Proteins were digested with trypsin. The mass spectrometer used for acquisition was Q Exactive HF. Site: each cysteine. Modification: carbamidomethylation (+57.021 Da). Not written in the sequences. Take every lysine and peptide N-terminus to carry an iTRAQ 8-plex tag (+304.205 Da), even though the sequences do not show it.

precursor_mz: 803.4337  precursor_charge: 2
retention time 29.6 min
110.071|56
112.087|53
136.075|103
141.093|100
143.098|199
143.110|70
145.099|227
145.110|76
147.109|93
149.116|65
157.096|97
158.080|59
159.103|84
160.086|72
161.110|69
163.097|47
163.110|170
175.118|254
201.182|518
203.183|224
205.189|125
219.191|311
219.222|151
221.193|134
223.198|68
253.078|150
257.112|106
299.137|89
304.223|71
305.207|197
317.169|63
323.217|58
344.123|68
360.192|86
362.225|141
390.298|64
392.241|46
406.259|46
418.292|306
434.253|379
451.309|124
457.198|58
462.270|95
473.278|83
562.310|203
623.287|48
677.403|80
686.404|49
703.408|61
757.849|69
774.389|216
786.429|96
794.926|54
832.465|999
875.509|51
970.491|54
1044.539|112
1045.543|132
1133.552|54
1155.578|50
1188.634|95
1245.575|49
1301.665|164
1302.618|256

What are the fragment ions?
y7 = 832.465 | b1 = 434.253 | y1 = 175.118 | b4 = 774.389 | b2 = 562.310 | y9 iso1 = 1045.543 | y9 = 1044.539 | imm Y = 136.075 | PVY internal = 360.192 | y4 = 473.278 | imm R-NH3 = 112.087 | y10-NH3 = 1155.578 | a1 = 406.259

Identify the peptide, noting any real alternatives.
{"EQPDPVYIQGR": "firm"}